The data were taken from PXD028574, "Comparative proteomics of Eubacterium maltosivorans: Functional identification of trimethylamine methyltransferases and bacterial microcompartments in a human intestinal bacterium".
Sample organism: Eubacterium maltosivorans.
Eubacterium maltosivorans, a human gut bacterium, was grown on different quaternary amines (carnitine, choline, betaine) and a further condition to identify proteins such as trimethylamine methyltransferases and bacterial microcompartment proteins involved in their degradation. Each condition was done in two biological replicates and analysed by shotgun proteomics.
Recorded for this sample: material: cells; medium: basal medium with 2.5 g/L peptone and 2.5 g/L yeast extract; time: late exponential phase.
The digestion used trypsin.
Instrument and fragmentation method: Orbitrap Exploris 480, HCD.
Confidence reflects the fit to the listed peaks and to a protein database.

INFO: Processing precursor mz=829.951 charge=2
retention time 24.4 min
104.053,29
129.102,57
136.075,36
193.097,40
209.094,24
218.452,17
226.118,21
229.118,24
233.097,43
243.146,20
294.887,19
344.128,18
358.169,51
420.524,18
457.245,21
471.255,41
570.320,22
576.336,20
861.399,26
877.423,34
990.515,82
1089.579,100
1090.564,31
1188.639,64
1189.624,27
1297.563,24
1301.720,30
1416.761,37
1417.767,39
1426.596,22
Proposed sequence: NKDIVVLDADLSGATK
Estimated confidence: very likely, 90%
Not ruled out: none close
Calculated monoisotopic mass: 1657.8887 Da; Explained intensity: 62%; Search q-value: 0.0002; Species: Eubacterium maltosivorans; Measured neutral mass: 1657.887 Da
Interpreted peaks: y(1)-H2O at 129.102 | b(2)-NH3 at 226.118 | int DI at 229.118 | b(2) at 243.146 | b(3) at 358.169 | b(4) at 471.255 | b(5) at 570.320 | y(6) at 576.336 | y(9) at 877.423 | y(10) at 990.515 | y(11) at 1089.579 | y(12) at 1188.639 | y(13) at 1301.720 | y(14) at 1416.761 | y(14) isotope at 1417.767